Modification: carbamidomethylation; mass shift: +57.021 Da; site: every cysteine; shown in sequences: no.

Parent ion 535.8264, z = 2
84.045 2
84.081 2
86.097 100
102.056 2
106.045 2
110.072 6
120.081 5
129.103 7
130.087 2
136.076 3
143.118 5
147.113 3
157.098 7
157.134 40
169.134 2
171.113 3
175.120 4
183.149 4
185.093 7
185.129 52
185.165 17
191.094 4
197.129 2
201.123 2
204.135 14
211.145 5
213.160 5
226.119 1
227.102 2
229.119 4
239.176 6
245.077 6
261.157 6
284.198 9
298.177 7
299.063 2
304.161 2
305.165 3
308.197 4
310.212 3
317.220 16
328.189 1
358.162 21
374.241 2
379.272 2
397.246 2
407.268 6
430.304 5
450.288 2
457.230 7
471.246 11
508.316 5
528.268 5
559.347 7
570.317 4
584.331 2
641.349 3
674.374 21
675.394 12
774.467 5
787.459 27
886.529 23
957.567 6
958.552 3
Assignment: LAVIDELLGK
Confidence: 99%
Modifications: none | Formula: C49H87N11O15 | Theoretical neutral mass: 1069.6383 Da | Bond coverage: 9 of 9 | Protein: Phosphoglycerate kinase (pgk, A0ABY3ZB14) | Organism: Streptomyces rimosus
Fragment matches:
84.045,immonium E-18
84.081,immonium K-17
86.097,immonium L/I
102.056,immonium E
129.103,y1-18
130.087,y1-17
143.118,internal-AV-28
147.113,y1
157.134,a2
171.113,internal-AV
185.129,b2
185.165,internal-VI-28
201.123,internal-ID-28
204.135,y2
213.160,internal-VI
229.119,internal-ID
245.077,internal-DE
284.198,b3
317.220,y3
328.189,internal-VID
358.162,internal-IDE
379.272,b4-18
430.304,y4
457.230,internal-VIDE
471.246,internal-IDEL
559.347,y5
641.349,b6
674.374,y6
787.459,y7
886.529,y8
957.567,y9

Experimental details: The origin of the sample is Streptomyces rimosus subsp. rimosus. Multi-omics comparison of wild-type Streptomyces rimosus with a classical-mutagenesis oxytetracycline hyperproducer, and a derivative in which the oxytetracycline cluster was deleted, grown in mannitol minimal medium. Label-free proteomes were taken during the oxytetracycline production phase (24 h) in biological triplicates. The runs here are MaxQuant peak-list partitions that each contain spectra from all samples. Conditions of this sample: material: cells. Digestion: trypsin. Which instrument? Q Exactive HF. Fragment peaks have been charge-reduced to 1+ wherever their charge could be determined.